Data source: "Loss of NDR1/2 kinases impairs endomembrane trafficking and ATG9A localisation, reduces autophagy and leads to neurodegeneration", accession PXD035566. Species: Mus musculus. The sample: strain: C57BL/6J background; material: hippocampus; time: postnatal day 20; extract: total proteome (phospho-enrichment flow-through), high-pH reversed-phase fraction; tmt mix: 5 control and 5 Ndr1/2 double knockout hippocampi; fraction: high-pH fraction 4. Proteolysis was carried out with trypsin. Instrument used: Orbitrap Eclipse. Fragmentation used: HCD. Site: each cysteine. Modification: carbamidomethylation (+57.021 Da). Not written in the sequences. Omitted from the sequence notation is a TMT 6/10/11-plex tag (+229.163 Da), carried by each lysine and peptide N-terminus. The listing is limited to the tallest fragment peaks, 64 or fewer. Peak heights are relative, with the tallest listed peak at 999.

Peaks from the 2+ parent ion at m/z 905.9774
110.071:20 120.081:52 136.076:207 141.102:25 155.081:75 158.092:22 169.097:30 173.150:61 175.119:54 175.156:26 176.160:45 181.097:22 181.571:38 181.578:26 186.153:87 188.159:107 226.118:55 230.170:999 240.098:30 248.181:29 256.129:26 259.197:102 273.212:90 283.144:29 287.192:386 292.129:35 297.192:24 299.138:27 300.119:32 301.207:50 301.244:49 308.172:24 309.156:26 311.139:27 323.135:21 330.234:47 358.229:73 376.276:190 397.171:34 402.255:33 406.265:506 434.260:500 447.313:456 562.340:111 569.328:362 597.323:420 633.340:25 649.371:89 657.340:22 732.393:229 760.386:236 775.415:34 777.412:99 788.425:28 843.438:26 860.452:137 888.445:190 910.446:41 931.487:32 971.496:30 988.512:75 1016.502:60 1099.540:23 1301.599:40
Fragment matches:
m/z 175.119: y1 +R
m/z 788.425: y8
m/z 358.229: b1 +Q
m/z 633.340: b4 +TSS
m/z 910.446: b6 +YN
m/z 158.092: y1-NH3
m/z 330.234: a1
m/z 136.076: imm. Y
m/z 230.170: tag ion
Candidates:
  QTSSYNIPASASISR (very likely)
Modifications: only the fixed ones
Intensity explained: 21%
Protein match: Plexin-A2 (Plxna2, P70207)
Taxon: Mus musculus
Stretches of unproven order: T2-S4, Y5-N6, P8-S14
Likely also present: GFYYQQM[+15.9949]SDAK [z=2] - y1 376.276, b2 434.260, y2 447.313, y3 562.340, b3 597.323, y4 649.371, b4 760.386, b5 888.445, b6 1016.502